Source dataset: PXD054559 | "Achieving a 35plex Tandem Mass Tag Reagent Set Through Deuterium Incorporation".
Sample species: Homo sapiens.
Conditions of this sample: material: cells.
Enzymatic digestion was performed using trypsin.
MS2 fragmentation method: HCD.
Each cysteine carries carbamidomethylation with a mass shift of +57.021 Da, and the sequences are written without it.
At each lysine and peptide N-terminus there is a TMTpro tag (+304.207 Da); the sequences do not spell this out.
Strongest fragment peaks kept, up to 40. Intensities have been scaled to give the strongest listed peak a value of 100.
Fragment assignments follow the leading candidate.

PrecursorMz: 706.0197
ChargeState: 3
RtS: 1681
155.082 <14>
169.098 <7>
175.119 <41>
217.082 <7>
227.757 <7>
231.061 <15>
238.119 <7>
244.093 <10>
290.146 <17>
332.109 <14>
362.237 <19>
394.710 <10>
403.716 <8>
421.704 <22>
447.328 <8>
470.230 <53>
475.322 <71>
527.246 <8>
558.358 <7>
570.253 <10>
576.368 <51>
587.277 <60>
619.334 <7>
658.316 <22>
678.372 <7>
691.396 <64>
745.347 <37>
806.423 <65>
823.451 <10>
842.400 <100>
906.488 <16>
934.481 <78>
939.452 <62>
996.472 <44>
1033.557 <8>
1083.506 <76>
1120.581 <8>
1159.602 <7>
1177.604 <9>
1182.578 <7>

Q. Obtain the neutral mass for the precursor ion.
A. 2115.037 Da [(m/z − 1.00728) × 3].

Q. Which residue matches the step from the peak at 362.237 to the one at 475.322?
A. The gap comes to 113.085. The residue that fits is leucine or isoleucine (L/I), residue mass 113.084.

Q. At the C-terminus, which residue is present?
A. Arginine, written R.

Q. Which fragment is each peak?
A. y1 +R at 175.119, y2 +D at 290.146, y5 +PAE at 587.277, y6 +A at 658.316, y7 +S at 745.347, y8 +P at 842.400, y8^2 at 421.704, y9 +P at 939.452, y9^2 at 470.230, y10 +G at 996.472, y11 +S at 1083.506, y12 +V at 1182.578, b1 +G at 362.237, b2 +L at 475.322, b3 +T at 576.368, b4 +D at 691.396, b5 +D at 806.423, b6 +Q at 934.481, b7 +V at 1033.557, b8 +S at 1120.581, b9 +G at 1177.604, y5-NH3 at 570.253, b3-H2O at 558.358, b9-H2O at 1159.602, a2 at 447.328, a6 at 906.488, internal-GP at 155.082, internal-AP at 169.098, internal-TD at 217.082, internal-DD at 231.061, internal-DQ at 244.093, internal-TDD at 332.109

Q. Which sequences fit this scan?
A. GLTDDQVSGPPSAPAEDR - 0.99

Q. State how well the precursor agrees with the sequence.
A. The calculated m/z is 706.0208, so the error is -1.5 ppm.

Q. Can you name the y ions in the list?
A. y1, y2, y5, y6, y7, y8, y9, y10, y11 and y12.